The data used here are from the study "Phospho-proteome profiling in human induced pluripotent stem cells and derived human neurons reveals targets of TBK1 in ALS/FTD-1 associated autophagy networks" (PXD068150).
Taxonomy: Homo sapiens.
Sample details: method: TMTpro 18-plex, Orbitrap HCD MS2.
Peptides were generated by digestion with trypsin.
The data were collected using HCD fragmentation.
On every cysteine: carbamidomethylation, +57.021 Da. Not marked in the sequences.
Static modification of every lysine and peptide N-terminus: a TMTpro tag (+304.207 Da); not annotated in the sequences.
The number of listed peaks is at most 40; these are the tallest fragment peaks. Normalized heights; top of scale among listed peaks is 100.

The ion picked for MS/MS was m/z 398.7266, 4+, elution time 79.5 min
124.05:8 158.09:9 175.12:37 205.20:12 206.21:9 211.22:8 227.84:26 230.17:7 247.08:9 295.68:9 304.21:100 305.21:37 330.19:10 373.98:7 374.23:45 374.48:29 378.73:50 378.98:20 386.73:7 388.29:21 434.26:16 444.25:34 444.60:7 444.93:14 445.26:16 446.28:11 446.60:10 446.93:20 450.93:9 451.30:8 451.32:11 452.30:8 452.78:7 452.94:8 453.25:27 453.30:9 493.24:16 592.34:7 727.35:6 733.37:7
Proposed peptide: ERS(+79.97)LDKR
Conf.: very high
Modified residues: phosphorylation on S3
Molecular formula: C52[13C]14H117N16[15N]4O22P
Calculated monoisotopic mass: 1590.8740 Da
Error: +2.1 ppm
Cleavages seen: 4 of 6
Protein match: Membrane-associated guanylate kinase, WW and PDZ domain-containing protein 1 (MAGI1, Q96QZ7)
Residues: 1441-1447
Species: Homo sapiens
Precursor neutral mass: 1590.877 Da
Order not shown by the fragments: S3-D5
Fragment annotation: 158.09 y1-NH3, 175.12 y1, 295.68 b2^2, 304.21 y2^2, 305.21 tag ion, 330.19 b3-H3PO4^2, 374.23 prec-H3PO4^4, 374.48 prec-H3PO4^4 isotope, 386.73 b4-H3PO4^2, 434.26 b1, 444.25 b5-H3PO4^2, 452.78 y5-H3PO4^2, 493.24 b5^2